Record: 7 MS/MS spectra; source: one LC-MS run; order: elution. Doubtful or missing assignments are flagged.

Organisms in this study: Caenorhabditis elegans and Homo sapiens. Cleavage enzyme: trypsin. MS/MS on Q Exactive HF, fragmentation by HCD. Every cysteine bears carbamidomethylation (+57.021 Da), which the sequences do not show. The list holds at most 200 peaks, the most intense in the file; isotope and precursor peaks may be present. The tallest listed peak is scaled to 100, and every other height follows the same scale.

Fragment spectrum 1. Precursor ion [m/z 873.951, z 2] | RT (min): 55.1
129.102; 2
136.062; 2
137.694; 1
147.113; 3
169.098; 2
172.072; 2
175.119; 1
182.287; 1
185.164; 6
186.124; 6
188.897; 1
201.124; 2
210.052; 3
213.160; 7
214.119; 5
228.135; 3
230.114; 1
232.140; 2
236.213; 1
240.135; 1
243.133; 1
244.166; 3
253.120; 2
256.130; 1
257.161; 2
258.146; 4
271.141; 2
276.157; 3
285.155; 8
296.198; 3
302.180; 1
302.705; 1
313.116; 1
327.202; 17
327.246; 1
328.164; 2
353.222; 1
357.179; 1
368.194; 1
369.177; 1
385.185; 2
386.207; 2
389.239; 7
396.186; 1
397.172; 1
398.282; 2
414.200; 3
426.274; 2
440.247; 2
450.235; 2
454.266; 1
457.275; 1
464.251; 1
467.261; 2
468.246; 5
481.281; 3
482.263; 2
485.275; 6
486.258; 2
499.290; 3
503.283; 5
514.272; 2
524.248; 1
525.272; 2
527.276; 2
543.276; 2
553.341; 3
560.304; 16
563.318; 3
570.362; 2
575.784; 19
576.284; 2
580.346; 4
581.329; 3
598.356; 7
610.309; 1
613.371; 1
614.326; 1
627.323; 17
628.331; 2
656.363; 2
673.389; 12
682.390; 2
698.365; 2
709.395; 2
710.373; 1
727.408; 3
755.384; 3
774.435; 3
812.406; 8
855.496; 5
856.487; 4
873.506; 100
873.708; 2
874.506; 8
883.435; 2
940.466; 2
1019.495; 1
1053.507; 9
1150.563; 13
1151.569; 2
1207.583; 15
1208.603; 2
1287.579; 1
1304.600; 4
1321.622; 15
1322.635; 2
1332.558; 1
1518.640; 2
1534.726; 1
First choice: VINVNGPP(ox)GAGGAP(ox)GPQGR
Conf.: medium
Peak assignments:
575.784 y(13)^2
327.202 b(3)
627.323 y(6)
1207.583 y(14)
1321.622 y(15)
1150.563 y(13)
1053.507 y(12)
812.406 y(9)
213.160 b(2)
186.124 NV-28 internal
185.164 a(2)
214.119 NV internal
1304.600 y(15)-17
228.135 IN internal
755.384 y(8)
698.365 y(7)
1322.635 y(15) iso1
172.072 NG internal
232.140 y(2)
1151.569 y(13) iso1
883.435 y(10)
576.284 y(13)^2 iso1
426.274 b(4)
628.331 y(6) iso1
514.272 y(5)
385.185 NVNG internal
328.164 NVN internal
940.466 y(11)
271.141 VNG internal
396.186 P(ox)GPQ internal
1534.726 y(17)
175.119 y(1)
368.194 VNGP internal

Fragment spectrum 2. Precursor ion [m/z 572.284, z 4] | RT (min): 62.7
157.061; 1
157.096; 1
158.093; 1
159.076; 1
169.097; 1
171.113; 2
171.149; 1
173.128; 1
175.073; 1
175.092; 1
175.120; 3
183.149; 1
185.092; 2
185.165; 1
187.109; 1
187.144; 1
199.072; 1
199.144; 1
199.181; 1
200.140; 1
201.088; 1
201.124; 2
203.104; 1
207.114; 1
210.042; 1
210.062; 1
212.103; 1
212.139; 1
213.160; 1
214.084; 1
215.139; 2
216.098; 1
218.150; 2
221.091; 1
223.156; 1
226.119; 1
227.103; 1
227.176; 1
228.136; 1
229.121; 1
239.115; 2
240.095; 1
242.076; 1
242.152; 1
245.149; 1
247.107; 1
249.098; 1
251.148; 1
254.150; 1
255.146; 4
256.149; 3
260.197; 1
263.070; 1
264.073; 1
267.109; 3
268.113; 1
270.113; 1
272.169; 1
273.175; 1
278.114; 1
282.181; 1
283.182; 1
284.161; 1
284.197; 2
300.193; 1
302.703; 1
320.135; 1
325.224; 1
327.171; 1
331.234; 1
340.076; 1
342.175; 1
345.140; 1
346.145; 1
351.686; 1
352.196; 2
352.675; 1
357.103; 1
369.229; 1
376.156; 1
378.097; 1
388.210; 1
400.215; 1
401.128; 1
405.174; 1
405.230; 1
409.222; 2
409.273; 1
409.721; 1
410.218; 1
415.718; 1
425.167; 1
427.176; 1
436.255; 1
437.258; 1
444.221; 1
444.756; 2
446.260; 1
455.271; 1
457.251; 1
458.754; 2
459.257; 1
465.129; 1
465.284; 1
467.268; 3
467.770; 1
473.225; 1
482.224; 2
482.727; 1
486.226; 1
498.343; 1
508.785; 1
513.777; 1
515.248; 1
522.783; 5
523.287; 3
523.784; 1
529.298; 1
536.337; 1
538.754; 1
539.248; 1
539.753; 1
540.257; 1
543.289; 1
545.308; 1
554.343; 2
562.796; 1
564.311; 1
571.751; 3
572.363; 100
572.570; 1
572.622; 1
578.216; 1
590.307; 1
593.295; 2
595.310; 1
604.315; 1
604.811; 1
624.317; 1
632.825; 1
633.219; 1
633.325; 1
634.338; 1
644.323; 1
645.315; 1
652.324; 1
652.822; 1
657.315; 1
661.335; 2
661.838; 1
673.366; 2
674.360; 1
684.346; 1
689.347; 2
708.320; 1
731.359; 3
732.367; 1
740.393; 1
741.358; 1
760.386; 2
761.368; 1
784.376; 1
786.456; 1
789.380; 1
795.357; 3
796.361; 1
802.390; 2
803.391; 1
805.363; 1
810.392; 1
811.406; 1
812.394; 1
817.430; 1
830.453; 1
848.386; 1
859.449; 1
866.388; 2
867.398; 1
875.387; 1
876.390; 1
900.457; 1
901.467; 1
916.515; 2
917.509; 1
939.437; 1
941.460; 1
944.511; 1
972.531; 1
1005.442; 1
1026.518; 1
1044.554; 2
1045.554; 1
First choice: ITHIHTNVQYGGPASDM(ox)DIAK selected as M+2
Conf.: high
Share of listed intensity explained: 24%
Bonds covered: 16 of 20
Protein: MARVEL domain-containing protein (CELE_F17H10.2, Q19531)
Residues whose order the peaks leave open: I1-T2, H5-N7, A20-K21
Peak assignments:
522.783 b(9)^2
523.287 b(9)^2 iso1
795.357 y(7)
731.359 y(7)-64
409.222 b(7)^2
866.388 y(8)
458.754 b(8)^2
201.124 y(2)-17
661.335 b(12)^2
1044.554 b(9)
215.139 b(2)
218.150 y(2)
352.196 b(3)
802.390 y(8)-64
482.224 y(9)^2
593.295 y(5)
465.129 SDM(ox)D internal
539.753 y(11)^2 iso1
632.825 b(11)^2
529.298 y(5)-64
708.320 y(6)
803.391 y(8)-64 iso1
633.325 b(11)^2 iso1
796.361 y(7) iso1
331.234 y(3)
459.257 b(8)^2 iso1
644.323 y(6)-64
867.398 y(8) iso1
378.097 DM(ox)D internal
465.284 b(4)
400.215 b(7)-18^2
1045.554 b(9) iso1
513.777 b(9)-18^2
278.114 YGG internal
817.430 b(7)
187.144 a(2)
473.225 y(9)-18^2
539.248 y(11)^2
604.315 b(10)^2
624.317 b(11)-17^2
376.156 M(ox)DI internal
732.367 y(7)-64 iso1
661.838 b(12)^2 iso1
342.175 NVQ internal
388.210 HIH internal
409.721 b(7)^2 iso1
633.219 PASDM(ox)D internal
652.822 b(12)-17^2
212.103 GGP internal
595.310 b(10)-18^2
226.119 GPA internal
652.324 b(12)-18^2
523.784 b(9)^2 iso2
482.727 y(9)^2 iso1
848.386 y(8)-18
410.218 b(7)^2 iso2
446.260 y(4)
540.257 y(11)^2 iso2
200.140 y(2)-18

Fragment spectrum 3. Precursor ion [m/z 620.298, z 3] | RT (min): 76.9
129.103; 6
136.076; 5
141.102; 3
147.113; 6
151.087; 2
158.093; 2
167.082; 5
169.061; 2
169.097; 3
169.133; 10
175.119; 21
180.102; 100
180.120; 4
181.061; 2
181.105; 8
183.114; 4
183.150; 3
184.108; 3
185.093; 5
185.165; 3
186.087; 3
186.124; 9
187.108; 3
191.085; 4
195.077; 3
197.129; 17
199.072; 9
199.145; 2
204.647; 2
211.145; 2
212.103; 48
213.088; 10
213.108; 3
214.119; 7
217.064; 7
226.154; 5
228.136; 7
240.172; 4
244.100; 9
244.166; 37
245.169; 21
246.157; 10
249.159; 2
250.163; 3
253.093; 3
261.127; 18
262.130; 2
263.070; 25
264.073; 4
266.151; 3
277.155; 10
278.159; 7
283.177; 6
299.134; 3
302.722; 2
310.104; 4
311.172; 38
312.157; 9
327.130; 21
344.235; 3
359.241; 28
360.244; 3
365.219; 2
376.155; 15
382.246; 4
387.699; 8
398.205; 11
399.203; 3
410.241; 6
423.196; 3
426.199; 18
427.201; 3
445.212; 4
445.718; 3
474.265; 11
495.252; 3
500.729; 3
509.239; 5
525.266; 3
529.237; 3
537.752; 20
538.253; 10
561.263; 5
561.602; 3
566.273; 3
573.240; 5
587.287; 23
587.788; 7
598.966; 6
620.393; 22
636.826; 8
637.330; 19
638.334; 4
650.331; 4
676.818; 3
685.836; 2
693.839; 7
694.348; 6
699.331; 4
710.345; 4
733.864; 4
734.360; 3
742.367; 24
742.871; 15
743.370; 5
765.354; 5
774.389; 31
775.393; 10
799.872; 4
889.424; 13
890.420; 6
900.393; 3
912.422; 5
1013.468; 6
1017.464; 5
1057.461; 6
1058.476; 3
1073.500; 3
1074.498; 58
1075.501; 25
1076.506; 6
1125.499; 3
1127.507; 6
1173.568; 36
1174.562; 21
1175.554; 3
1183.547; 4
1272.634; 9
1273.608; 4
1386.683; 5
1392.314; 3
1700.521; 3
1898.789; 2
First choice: IM(ox)DPNVVGQN(deam)HYDIAR
Conf.: high
Share of listed intensity explained: 63%
Bonds covered: 14 of 15
Protein: ATP synthase subunit beta, mitochondrial (atp-2, P46561)
Residues whose order the peaks leave open: I1-M2
Peak assignments:
1074.498 y(9)
212.103 PN internal
311.172 PNV internal
1173.568 y(10)
774.389 y(6)
359.241 y(3)
263.070 M(ox)D internal
1075.501 y(9) iso1
742.367 y(13)^2
587.287 y(10)^2
1174.562 y(10) iso1
327.130 DPN internal
175.119 y(1)
537.752 y(9)^2
637.330 y(5)
261.127 b(2)
426.199 DPNV internal
197.129 b(2)-64
742.871 y(13)^2 iso1
376.155 b(3)
889.424 y(7)
474.265 y(4)
538.253 y(9)^2 iso1
213.088 DP internal
246.157 y(2)
775.393 y(6) iso1
186.124 NV-28 internal
312.157 b(3)-64
1272.634 y(11)
636.826 y(11)^2
387.699 y(6)^2
587.788 y(10)^2 iso1
214.119 NV internal
693.839 y(12)^2
410.241 PNVV internal
890.420 y(7) iso1
598.966 prec-64^3
1076.506 y(9) iso2
1057.461 y(9)-17
185.093 DP-28 internal
1386.683 y(12)
136.076 imm(Y)
743.370 y(13)^2 iso2
509.239 y(8)^2
1017.464 y(8)
180.120 y(3)^2
733.864 y(13)-17^2
638.334 y(5) iso1
264.073 M(ox)D internal iso1
799.872 y(14)^2
445.212 y(7)^2
495.252 y(13)^3
529.237 y(9)-17^2
253.093 N(deam)H internal
500.729 y(8)-17^2
360.244 y(3) iso1
184.108 PN-28 internal
734.360 y(13)-17^2 iso1
427.201 DPNV internal iso1
213.108 PN internal iso1
186.087 GQ internal
445.718 y(7)^2 iso1
158.093 y(1)-17
262.130 b(2) iso1
199.145 VV internal

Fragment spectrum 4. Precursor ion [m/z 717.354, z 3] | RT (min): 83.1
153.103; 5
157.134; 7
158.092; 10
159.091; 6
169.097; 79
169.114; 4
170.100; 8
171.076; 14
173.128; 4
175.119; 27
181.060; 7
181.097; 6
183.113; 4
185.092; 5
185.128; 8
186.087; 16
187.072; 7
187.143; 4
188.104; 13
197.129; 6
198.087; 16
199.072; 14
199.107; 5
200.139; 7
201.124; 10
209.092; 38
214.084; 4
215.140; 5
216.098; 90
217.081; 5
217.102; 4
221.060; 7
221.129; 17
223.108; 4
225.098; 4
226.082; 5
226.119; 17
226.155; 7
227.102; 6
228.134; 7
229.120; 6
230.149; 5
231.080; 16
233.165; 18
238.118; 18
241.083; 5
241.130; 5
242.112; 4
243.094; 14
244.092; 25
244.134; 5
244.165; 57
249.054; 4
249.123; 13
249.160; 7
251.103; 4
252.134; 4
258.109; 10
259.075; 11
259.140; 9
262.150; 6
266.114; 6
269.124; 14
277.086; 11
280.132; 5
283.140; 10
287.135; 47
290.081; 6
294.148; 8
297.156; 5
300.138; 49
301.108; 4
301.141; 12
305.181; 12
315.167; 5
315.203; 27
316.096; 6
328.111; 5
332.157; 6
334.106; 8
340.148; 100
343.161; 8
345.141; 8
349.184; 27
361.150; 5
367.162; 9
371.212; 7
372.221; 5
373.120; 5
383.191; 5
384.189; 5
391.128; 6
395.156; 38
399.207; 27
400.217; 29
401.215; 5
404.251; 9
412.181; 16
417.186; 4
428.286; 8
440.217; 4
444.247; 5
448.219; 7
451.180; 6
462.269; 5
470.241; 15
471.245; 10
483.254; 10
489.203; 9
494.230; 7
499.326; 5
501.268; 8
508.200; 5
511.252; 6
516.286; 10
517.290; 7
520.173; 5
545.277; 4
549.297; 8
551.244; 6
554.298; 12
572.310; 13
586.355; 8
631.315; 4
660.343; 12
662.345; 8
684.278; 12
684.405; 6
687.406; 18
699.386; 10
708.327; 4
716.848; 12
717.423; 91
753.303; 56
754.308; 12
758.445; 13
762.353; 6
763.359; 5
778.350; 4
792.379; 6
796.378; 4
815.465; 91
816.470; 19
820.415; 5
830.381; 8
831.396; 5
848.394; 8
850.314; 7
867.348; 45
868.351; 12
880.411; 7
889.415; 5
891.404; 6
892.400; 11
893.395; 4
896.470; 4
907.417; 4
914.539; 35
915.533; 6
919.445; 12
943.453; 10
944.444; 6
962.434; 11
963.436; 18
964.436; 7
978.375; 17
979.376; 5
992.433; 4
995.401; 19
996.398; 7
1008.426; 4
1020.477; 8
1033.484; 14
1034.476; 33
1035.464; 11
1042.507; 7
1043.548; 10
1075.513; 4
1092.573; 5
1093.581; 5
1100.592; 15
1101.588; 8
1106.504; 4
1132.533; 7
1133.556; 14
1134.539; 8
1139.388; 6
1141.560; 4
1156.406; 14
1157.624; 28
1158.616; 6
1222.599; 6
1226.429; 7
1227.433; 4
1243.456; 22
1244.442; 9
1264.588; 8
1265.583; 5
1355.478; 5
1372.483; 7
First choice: KAAQ(deam)TEKAGMVAAEMDAQAAR selected as M+1
Conf.: low
Peak assignments:
400.217 b(4)
175.119 y(1)
963.436 y(9) iso1
1033.484 y(10)
892.400 y(8) iso1
962.434 y(9)
516.286 y(5)
158.092 y(1)-17
943.453 b(19)-18^2
483.254 b(5)-18
501.268 b(5)
964.436 y(9) iso2
1132.533 y(11)
200.139 b(2)
517.290 y(5) iso1
762.353 y(7)
891.404 y(8)
383.191 b(4)-17
372.221 a(4)
763.359 y(7) iso1
183.113 b(2)-17
631.315 y(6)

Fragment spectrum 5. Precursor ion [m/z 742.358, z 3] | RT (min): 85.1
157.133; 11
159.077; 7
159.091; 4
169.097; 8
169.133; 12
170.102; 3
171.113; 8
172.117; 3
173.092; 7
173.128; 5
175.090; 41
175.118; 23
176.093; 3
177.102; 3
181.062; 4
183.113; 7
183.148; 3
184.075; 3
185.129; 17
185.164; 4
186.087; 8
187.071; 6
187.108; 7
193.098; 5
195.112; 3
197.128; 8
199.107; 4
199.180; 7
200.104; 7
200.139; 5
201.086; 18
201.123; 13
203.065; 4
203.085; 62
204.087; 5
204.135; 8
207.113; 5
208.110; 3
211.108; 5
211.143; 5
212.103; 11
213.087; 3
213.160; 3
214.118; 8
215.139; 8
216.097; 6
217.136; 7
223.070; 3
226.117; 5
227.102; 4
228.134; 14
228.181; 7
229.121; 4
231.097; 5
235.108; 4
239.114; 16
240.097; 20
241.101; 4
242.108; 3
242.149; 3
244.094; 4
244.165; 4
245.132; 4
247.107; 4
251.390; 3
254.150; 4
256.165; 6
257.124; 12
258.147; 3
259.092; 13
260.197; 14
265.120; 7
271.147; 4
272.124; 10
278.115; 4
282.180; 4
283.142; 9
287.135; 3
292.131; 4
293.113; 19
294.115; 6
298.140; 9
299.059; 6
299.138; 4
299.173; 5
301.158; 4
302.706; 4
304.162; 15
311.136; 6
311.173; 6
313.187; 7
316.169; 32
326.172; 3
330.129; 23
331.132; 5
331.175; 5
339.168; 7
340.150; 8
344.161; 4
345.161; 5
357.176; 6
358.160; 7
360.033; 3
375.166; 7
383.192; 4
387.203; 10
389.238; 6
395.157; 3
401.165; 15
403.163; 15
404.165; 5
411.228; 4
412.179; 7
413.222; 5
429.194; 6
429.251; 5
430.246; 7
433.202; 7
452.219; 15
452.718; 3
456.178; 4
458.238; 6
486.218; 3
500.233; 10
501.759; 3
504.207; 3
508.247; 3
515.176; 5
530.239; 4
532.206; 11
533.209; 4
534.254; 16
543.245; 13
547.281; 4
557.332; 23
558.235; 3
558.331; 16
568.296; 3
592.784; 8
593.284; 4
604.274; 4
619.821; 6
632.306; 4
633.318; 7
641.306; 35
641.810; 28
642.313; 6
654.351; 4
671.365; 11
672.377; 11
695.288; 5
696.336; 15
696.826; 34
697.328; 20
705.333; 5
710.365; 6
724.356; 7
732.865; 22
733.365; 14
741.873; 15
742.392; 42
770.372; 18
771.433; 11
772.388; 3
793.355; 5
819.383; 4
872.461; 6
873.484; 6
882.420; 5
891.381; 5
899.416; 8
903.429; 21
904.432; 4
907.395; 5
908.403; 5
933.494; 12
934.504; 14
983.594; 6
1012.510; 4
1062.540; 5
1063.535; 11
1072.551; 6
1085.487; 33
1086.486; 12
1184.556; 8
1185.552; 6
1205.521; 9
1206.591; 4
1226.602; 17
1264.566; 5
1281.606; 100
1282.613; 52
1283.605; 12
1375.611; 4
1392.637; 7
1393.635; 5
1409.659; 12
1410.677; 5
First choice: AMIAAEEVQPVGEEHVTEER selected as M+1
Conf.: high
Share of listed intensity explained: 52%
Bonds covered: 16 of 19
Protein: DZF domain-containing protein (zfr-1, E9RKC7)
Residues whose order the peaks leave open: A1-M2, E7-V8, G12-E13
Peak assignments:
1281.606 y(11)
203.085 b(2)
1282.613 y(11) iso1
175.090 a(2)
641.306 y(11)^2
696.826 y(12)-17^2
1085.487 y(9)
316.169 b(3)
641.810 y(11)^2 iso1
330.129 AEE internal
175.118 y(1)
697.328 y(12)-17^2 iso1
201.086 AE internal
770.372 y(6)
185.129 IA internal
534.254 y(4)
401.165 AAEE internal
696.336 y(12)-18^2
304.162 y(2)
228.134 VQ internal
201.123 VT internal
543.245 y(9)^2
259.092 EE internal
169.133 PV-28 internal
1409.659 y(12)
1086.486 y(9) iso1
157.133 IA-28 internal
387.203 b(4)
272.124 AAE internal
197.128 PV internal
1184.556 y(10)
899.416 y(7)
340.150 EEV-18 internal
592.784 y(10)^2
159.077 GE-28 internal
1392.637 y(12)-17
173.092 AE-28 internal
183.113 VT-18 internal
430.246 a(5)
217.136 MI-28 internal
433.202 y(3)
358.160 EEV internal
633.318 y(5)
339.168 EVQ-18 internal
642.313 y(11)^2 iso2
357.176 EVQ internal
458.238 b(5)
429.194 AEEV internal
256.165 IAA internal
1185.552 y(10) iso1
187.071 GE internal
231.097 TE internal
204.087 b(2) iso1
1264.566 y(11)-17
226.117 QP internal
173.128 VT-28 internal
200.139 VQ-28 internal
705.333 y(12)^2
331.132 AEE internal iso1
1393.635 y(12)-17 iso1
245.132 MI internal
254.150 PVG internal
632.306 y(11)-18^2
819.383 y(14)^2
593.284 y(10)^2 iso1
383.192 PVGE internal
486.218 EEVQ internal
213.087 TE-18 internal
176.093 a(2) iso1
287.135 y(2)-17

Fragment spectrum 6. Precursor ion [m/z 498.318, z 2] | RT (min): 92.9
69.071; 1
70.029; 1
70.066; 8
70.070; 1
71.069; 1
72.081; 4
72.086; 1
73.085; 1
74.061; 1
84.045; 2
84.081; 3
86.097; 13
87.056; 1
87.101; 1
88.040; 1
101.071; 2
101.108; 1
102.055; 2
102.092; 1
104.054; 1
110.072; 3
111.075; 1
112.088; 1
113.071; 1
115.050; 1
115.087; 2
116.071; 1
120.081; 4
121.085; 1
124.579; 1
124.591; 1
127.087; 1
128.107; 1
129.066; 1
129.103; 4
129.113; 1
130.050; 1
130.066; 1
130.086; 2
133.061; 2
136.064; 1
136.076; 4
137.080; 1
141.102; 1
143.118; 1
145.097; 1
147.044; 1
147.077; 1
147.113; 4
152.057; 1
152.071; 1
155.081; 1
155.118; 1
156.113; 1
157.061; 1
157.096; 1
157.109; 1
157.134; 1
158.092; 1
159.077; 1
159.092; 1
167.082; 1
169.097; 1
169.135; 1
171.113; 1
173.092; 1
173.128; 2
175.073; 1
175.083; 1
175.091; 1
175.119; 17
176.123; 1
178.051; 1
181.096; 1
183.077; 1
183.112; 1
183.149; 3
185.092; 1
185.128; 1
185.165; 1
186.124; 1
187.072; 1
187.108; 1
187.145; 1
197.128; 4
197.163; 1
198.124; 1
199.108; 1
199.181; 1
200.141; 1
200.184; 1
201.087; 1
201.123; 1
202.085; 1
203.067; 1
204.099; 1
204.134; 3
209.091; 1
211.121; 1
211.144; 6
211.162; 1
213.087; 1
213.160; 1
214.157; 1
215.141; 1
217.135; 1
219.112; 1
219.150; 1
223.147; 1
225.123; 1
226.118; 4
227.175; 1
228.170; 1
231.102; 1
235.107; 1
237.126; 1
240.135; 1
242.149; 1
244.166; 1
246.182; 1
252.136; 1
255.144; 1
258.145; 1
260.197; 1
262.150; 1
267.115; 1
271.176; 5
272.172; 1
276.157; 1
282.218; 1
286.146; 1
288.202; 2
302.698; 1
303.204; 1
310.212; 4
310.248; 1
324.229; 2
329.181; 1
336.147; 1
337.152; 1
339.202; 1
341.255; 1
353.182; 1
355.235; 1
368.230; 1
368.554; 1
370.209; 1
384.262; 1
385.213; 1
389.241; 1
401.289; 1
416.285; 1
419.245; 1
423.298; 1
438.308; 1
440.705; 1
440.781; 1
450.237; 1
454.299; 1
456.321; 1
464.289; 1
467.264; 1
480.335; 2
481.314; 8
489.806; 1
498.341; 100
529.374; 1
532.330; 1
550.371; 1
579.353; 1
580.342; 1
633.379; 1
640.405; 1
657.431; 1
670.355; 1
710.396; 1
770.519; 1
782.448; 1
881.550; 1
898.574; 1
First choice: PQIQILVGK
Conf.: fairly high
Share of listed intensity explained: 21%
Bonds covered: 8 of 8
Protein: DUF1525 domain-containing protein (d1054.10, Q18943)
Residues whose order the peaks leave open: none
Peak assignments:
86.097 imm(L/I)
70.066 imm(P)
72.081 imm(V)
147.113 y(1)
226.118 b(2)
129.103 y(1)-18
204.134 y(2)
84.081 imm(K-17)
130.086 y(1)-17
84.045 imm(Q-17)
101.071 imm(Q)
198.124 a(2)
303.204 y(3)
355.235 IQI internal
467.264 b(4)
186.124 y(2)-18
580.342 b(5)
339.202 b(3)
416.285 y(4)
87.101 imm(L/I) iso1
770.519 y(7)
187.108 y(2)-17
489.806 prec-17^2
898.574 y(8)
529.374 y(5)
881.550 y(8)-17
454.299 QILV internal
657.431 y(6)
370.209 QIQ internal
209.091 b(2)-17
450.237 b(4)-17
73.085 imm(V) iso1
640.405 y(6)-17
71.069 imm(P) iso1
101.108 imm(K)

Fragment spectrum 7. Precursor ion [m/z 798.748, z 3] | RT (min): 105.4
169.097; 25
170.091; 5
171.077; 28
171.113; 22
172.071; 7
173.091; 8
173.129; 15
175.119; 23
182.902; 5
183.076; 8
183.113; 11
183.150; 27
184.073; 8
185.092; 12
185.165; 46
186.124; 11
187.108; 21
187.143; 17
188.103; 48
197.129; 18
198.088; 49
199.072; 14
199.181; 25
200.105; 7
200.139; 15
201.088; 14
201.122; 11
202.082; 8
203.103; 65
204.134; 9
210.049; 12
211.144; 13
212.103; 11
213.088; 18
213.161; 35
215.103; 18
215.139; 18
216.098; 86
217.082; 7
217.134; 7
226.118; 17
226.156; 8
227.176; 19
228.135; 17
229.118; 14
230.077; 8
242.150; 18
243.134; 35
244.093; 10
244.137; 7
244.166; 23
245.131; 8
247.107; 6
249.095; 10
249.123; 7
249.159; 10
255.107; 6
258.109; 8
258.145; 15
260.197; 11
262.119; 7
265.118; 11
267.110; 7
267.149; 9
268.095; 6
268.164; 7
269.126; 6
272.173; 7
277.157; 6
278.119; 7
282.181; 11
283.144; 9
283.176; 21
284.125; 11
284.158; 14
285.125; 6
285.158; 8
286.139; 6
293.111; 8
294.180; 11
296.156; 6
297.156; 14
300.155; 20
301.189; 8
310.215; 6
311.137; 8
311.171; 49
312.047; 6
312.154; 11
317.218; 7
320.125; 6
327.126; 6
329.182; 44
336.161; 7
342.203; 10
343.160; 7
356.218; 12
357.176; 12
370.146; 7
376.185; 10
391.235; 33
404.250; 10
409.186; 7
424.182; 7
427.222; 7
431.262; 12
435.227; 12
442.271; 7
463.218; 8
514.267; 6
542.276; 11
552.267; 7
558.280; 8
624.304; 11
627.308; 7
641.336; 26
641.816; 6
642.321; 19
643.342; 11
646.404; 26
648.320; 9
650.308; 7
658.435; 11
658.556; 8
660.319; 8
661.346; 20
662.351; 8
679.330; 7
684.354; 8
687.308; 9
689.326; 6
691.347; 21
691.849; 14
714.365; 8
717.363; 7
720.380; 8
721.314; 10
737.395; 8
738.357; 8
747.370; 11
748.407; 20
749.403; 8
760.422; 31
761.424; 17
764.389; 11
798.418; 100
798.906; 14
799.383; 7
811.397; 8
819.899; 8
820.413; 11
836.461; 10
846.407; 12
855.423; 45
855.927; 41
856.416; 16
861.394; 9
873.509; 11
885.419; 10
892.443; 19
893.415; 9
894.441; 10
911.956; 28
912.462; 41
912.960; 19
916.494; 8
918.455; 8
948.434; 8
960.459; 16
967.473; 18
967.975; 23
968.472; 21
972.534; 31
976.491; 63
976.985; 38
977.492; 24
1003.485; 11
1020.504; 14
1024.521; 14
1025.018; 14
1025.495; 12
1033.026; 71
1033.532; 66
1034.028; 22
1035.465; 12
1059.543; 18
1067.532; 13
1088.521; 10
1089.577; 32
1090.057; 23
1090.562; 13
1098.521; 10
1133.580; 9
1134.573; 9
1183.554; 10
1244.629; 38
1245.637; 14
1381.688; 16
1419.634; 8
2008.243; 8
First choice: NTILEIAQEHGQSPNDRVPFK selected as M+1
Conf.: high
Share of listed intensity explained: 37%
Bonds covered: 13 of 20
Protein: Integrin-linked protein kinase homolog pat-4 (pat-4, Q9TZC4)
Residues whose order the peaks leave open: N1-T2, Q8-E9, G11-Q12, P14-D16, R17-V18, F20-K21
Peak assignments:
216.098 b(2)
1033.026 y(18)^2
1033.532 y(18)^2 iso1
976.491 y(17)^2
311.171 b(3)-18
198.088 b(2)-18
188.103 a(2)
855.423 y(15)^2
329.182 b(3)
855.927 y(15)^2 iso1
912.462 y(16)^2 iso1
1244.629 y(11)
976.985 y(17)^2 iso1
391.235 y(3)
1089.577 y(19)^2
972.534 y(8)
911.956 y(16)^2
646.404 y(5)
977.492 y(17)^2 iso2
967.975 y(17)-17^2
1034.028 y(18)^2 iso2
968.472 y(17)-17^2 iso1
691.347 y(12)^2
912.960 y(16)^2 iso2
967.473 y(17)-18^2
1059.543 y(9)
1381.688 y(12)
1024.521 y(18)-17^2
691.849 y(12)^2 iso1
1245.637 y(11) iso1
1025.018 y(18)-17^2 iso1
199.072 b(2)-17
846.407 y(15)-18^2
356.218 ILE internal
294.180 y(2)
312.154 b(3)-17
747.370 y(13)-17^2
811.397 y(14)-17^2
819.899 y(14)^2
301.189 a(3)
442.271 b(4)
277.157 y(2)-17